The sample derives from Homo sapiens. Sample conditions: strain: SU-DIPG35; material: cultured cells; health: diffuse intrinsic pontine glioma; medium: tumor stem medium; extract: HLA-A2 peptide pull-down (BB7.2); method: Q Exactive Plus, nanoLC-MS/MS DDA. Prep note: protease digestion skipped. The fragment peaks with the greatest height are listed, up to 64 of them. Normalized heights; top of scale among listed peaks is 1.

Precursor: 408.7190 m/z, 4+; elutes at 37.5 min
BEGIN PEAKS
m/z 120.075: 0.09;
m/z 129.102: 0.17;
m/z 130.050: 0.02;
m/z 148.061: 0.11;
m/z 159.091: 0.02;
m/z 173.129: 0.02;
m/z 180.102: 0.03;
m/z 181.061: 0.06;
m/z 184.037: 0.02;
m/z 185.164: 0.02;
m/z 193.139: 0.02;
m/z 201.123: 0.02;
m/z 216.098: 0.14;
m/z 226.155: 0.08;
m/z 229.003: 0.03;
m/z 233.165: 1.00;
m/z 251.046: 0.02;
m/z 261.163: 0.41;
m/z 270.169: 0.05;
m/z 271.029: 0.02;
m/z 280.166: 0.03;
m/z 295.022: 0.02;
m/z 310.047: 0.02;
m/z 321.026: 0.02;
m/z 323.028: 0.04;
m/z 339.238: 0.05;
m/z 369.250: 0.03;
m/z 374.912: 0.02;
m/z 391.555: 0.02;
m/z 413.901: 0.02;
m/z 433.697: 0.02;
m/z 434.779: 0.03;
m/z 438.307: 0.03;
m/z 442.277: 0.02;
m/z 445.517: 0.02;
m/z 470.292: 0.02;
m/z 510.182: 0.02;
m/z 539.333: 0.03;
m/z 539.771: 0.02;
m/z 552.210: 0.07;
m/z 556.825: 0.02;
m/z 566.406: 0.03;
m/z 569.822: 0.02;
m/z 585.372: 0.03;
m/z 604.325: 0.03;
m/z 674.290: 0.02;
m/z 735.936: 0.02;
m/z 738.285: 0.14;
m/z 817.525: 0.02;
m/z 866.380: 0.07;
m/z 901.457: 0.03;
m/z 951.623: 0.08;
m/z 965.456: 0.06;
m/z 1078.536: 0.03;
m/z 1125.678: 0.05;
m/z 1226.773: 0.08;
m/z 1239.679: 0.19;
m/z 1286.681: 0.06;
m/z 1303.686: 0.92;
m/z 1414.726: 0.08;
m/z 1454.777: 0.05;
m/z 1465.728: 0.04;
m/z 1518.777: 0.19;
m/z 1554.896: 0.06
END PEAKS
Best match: LSQPKIVKWDRDM[Oxidation] (0.99)
Modifications: oxidation on M13 | Formula: C72H118N20O21S | Calculated mass: 1630.8501 Da | Error: -2.0 ppm | Intensity explained: 40% | Backbone bonds with an ion: 8 of 12 | Stretches of unproven order: P4-K5, D10-M13
Interpreted peaks:
BEGIN PEAKS
m/z 120.075: 0.09 none;
m/z 129.102: 0.17 none;
m/z 130.050: 0.02 none;
m/z 148.061: 0.11 none;
m/z 159.091: 0.02 imm(W);
m/z 173.129: 0.02 a2;
m/z 180.102: 0.03 none;
m/z 181.061: 0.06 none;
m/z 184.037: 0.02 none;
m/z 185.164: 0.02 none;
m/z 193.139: 0.02 none;
m/z 201.123: 0.02 b2;
m/z 216.098: 0.14 none;
m/z 226.155: 0.08 none;
m/z 229.003: 0.03 none;
m/z 233.165: 1.00 none;
m/z 251.046: 0.02 none;
m/z 261.163: 0.41 none;
m/z 270.169: 0.05 none;
m/z 271.029: 0.02 none;
m/z 280.166: 0.03 none;
m/z 295.022: 0.02 none;
m/z 310.047: 0.02 none;
m/z 321.026: 0.02 none;
m/z 323.028: 0.04 none;
m/z 339.238: 0.05 internal PKI;
m/z 369.250: 0.03 none;
m/z 374.912: 0.02 none;
m/z 391.555: 0.02 none;
m/z 413.901: 0.02 none;
m/z 433.697: 0.02 y6++;
m/z 434.779: 0.03 none;
m/z 438.307: 0.03 internal PKIV;
m/z 442.277: 0.02 none;
m/z 445.517: 0.02 none;
m/z 470.292: 0.02 none;
m/z 510.182: 0.02 none;
m/z 539.333: 0.03 none;
m/z 539.771: 0.02 y8++;
m/z 552.210: 0.07 y4;
m/z 556.825: 0.02 none;
m/z 566.406: 0.03 internal PKIVK;
m/z 569.822: 0.02 none;
m/z 585.372: 0.03 none;
m/z 604.325: 0.03 none;
m/z 674.290: 0.02 y5-CH4SO;
m/z 735.936: 0.02 none;
m/z 738.285: 0.14 y5;
m/z 817.525: 0.02 none;
m/z 866.380: 0.07 y6;
m/z 901.457: 0.03 y7-CH4SO;
m/z 951.623: 0.08 none;
m/z 965.456: 0.06 y7;
m/z 1078.536: 0.03 y8;
m/z 1125.678: 0.05 none;
m/z 1226.773: 0.08 none;
m/z 1239.679: 0.19 y10-CH4SO;
m/z 1286.681: 0.06 none;
m/z 1303.686: 0.92 y10;
m/z 1414.726: 0.08 y11-NH3;
m/z 1454.777: 0.05 y12-CH4SO;
m/z 1465.728: 0.04 none;
m/z 1518.777: 0.19 y12;
m/z 1554.896: 0.06 none
END PEAKS